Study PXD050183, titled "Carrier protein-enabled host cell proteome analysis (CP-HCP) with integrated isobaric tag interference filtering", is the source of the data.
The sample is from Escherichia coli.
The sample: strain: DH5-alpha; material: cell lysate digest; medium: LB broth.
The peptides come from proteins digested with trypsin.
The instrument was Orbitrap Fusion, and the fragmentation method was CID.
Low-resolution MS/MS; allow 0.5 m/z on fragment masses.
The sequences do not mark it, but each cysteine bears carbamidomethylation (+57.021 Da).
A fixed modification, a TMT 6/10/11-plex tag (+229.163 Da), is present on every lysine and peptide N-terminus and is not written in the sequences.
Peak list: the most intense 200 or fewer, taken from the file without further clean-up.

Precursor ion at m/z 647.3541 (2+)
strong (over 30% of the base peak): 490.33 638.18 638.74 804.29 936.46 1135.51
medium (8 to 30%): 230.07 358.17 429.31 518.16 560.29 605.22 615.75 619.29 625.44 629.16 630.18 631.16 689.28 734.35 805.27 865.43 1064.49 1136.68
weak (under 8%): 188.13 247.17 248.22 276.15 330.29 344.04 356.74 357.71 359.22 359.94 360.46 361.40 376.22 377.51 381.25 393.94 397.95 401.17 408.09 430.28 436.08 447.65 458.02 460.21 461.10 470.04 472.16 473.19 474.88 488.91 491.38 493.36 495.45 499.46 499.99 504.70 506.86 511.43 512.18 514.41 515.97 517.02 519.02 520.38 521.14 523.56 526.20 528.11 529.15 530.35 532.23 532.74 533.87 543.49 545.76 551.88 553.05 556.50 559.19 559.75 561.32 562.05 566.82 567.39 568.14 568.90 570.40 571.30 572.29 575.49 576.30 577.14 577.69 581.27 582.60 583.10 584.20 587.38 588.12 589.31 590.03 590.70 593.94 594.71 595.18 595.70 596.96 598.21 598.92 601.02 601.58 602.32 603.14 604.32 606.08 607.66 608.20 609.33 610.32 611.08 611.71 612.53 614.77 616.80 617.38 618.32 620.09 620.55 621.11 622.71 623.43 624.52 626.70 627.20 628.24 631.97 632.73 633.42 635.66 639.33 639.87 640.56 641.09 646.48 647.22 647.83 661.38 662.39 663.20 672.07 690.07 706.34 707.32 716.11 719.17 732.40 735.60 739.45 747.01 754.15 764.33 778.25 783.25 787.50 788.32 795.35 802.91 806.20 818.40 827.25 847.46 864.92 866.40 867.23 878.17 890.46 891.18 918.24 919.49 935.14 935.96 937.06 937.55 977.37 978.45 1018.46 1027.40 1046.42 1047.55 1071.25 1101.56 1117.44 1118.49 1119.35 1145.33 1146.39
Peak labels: 330.29 [a1], 358.17 [b1], 376.22 [y1], 429.31 [b2], 430.28 [b2 13C], 490.33 [y2], 491.38 [y2 13C], 532.23 [a3], 560.29 [b3], 561.32 [b3 13C], 587.38 [y3-H2O], 605.22 [y3], 606.08 [y3 13C], 638.74 [parent-H2O++], 661.38 [a4], 689.28 [b4], 734.35 [y4], 804.29 [b5], 805.27 [b5 13C], 865.43 [y5], 866.40 [y5 13C], 936.46 [y6]
Candidate: QAMEDNK (0.99)
PTMs: only the fixed ones
Calculated mass: 1292.6800 Da
Precursor mass error: +10.5 ppm
Backbone bonds with an ion: 6 of 6
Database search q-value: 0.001
Protein's organism: Escherichia coli
Observed mass: 1292.694 Da
Order not shown by the fragments: none